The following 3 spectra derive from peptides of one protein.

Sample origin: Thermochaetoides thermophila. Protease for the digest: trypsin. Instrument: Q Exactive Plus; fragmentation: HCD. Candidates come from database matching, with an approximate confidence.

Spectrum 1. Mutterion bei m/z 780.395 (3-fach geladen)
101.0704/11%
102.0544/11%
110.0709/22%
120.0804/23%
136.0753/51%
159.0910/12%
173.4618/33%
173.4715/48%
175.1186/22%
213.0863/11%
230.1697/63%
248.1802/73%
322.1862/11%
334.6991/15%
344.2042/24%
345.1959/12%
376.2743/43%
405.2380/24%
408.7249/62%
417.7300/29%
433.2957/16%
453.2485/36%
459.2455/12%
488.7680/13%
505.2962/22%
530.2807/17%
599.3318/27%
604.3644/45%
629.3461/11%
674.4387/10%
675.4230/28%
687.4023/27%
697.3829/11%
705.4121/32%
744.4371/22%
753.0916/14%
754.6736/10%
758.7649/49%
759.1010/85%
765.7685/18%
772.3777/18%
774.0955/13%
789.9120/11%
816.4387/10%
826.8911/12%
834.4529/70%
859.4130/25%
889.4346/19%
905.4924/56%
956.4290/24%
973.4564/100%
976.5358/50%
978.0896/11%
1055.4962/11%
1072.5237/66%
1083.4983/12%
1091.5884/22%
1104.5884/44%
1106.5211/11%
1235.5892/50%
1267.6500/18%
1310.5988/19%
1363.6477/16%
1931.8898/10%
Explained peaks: y1+ 175.12 | y2+ 322.19 | y3+ 459.25 | y4+ 530.28 | y6+ 772.38 | y7+ 859.41 | y8+ 973.46 | y9+ 1072.52 | y10+ 1235.59 | y11+ 1363.65 | b3+ 505.30 | b4+ 604.36 | b5+ 705.41 | b6+ 834.45 | b7+ 905.49 | b8+ 976.54 | b9+ 1104.59 | b10+ 1267.65 | y8-NH3+ 956.43 | y9-NH3+ 1055.50 | b5-H2O+ 687.40 | b6-H2O+ 816.44 | immonium Q 101.07 | immonium E 102.05 | immonium H 110.07 | immonium F 120.08 | immonium Y 136.08 | cleaved tag 230.17
Proposed sequence: (tmt)-AGFVTEAAQYVNSNQAHFR
Chance of being right: 99%

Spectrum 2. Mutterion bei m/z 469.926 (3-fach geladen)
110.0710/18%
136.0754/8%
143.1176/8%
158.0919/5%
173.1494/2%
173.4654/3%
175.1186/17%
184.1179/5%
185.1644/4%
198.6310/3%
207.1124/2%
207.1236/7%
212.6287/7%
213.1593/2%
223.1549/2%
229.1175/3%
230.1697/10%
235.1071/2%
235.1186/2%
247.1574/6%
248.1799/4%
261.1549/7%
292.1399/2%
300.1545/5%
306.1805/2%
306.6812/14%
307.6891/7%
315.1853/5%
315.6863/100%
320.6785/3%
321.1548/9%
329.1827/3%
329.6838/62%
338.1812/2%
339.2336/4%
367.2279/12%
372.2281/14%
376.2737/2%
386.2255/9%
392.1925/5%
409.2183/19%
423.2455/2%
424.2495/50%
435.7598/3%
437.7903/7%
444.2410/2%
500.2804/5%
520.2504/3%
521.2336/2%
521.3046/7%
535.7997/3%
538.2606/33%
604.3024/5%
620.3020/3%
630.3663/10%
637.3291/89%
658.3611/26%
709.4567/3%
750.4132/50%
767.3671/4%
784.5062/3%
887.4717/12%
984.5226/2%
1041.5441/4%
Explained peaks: y1+ 175.12 | y2+ 338.18 | y3+ 409.22 | y4+ 538.26 | y5+ 637.33 | y6+ 750.41 | y7+ 887.47 | y7++ 444.24 | y8+ 984.52 | y9+ 1041.54 | b1+ 367.23 | b1++ 184.12 | b2+ 424.25 | b2++ 212.63 | b3+ 521.30 | b3++ 261.15 | b4+ 658.36 | b4++ 329.68 | b5++ 386.23 | b6++ 435.76 | b7++ 500.28 | b8++ 535.80 | y1-NH3+ 158.09 | y2-NH3+ 321.15 | y3-NH3+ 392.19 | y4-H2O+ 520.25 | y4-NH3+ 521.23 | y5-NH3+ 620.30 | b4-H2O++ 320.68 | a1+ 339.23 | a4+ 630.37 | internal IV-CO 185.16 | internal AY-CO 207.11 | internal PH-CO 207.12 | internal IV 213.16 | internal VE 229.12 | internal AY 235.11 | internal PH 235.12 | internal GPH 292.14 | internal VEA 300.15 | immonium H 110.07 | immonium Y 136.08 | cleaved tag 230.17
Proposed sequence: (tmt)-HGPHIVEAYR
Chance of being right: 99%

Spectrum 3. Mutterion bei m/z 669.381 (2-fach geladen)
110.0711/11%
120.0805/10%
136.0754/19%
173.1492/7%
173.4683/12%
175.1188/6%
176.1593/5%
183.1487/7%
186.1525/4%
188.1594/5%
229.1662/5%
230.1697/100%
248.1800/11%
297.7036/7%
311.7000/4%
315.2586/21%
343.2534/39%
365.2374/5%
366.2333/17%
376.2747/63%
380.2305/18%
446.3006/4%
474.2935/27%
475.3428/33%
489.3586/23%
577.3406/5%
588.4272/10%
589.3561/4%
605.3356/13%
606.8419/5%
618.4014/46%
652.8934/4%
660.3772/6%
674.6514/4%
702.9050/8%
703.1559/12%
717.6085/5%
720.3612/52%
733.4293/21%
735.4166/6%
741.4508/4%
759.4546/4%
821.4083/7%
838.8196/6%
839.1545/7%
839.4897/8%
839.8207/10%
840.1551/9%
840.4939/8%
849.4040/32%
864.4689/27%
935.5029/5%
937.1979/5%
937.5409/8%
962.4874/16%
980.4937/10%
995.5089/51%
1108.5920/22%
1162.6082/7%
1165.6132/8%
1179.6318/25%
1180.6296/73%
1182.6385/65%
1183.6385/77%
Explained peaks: y1+ 376.27 | y2+ 489.36 | y3+ 618.40 | y4+ 733.43 | y5+ 864.47 | y6+ 995.51 | b1+ 343.25 | b2+ 474.29 | b3+ 605.34 | b4+ 720.36 | b5+ 849.40 | b6+ 962.49 | a1+ 315.26 | a2+ 446.30 | a3+ 577.34 | a5+ 821.41 | p-H2O++ 660.38 | cleaved tag 230.17
Proposed sequence: (tmt)-LMMDELK(tmt)
Chance of being right: 99%

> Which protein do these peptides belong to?
Nucleoporin NIC96 (NIC96, G0S024, Chaetomium thermophilum).

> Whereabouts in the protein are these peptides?
HGPHIVEAYR (436-445), AGFVTEAAQYVNSNQAHFR (564-582), LMMDELK (1075-1081).

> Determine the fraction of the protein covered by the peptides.
Covered: 36 of 1112 residues = 3%.